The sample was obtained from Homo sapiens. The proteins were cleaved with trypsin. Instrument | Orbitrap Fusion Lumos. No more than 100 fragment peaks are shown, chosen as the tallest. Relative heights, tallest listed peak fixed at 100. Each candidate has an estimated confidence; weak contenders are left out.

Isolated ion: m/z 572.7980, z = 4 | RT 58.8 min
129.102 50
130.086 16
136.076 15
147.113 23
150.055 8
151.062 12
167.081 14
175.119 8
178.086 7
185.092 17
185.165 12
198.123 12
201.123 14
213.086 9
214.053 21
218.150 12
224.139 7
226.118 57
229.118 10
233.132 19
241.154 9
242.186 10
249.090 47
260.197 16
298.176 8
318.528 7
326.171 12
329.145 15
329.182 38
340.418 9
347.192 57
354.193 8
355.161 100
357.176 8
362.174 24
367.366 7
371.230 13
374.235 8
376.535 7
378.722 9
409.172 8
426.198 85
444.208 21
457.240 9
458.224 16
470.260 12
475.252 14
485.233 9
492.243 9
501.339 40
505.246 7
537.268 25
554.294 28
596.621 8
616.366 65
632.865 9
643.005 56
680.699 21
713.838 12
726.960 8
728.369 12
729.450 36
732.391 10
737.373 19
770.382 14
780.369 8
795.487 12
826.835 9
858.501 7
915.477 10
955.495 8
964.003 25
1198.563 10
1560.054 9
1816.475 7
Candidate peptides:
1. TM(+15.99)LPDLKEKENDELDIQLK, secure
Modifications: oxidation on M2
Mass error: +0.5 ppm
Backbone bonds with an ion: 9 of 18
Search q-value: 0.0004
Organism: Homo sapiens
Residues the ladder does not order: T1-M2, D5-K7, E8-E13, I16-Q17
Identified fragments: 147.113 -> y1 | 260.197 -> y2 | 501.339 -> y4 | 616.366 -> y5 | 729.450 -> y6 | 737.373 -> y12^2+ | 915.477 -> y15^2+ | 964.003 -> y16^2+ | 643.005 -> y16^3+ | 680.699 -> y17^3+ | 249.090 -> b2 | 362.174 -> b3 | 780.369 -> b13^2+ | 596.621 -> b15^3+ | 129.102 -> y1-H2O | 130.086 -> y1-NH3 | 242.186 -> y2-H2O | 371.230 -> y3-NH3 | 728.369 -> y12-H2O^2+ | 185.092 -> b2-CH4SO | 298.176 -> b3-CH4SO | 326.171 -> internal-LPD | 357.176 -> internal-DIQ | 470.260 -> internal-LDIQ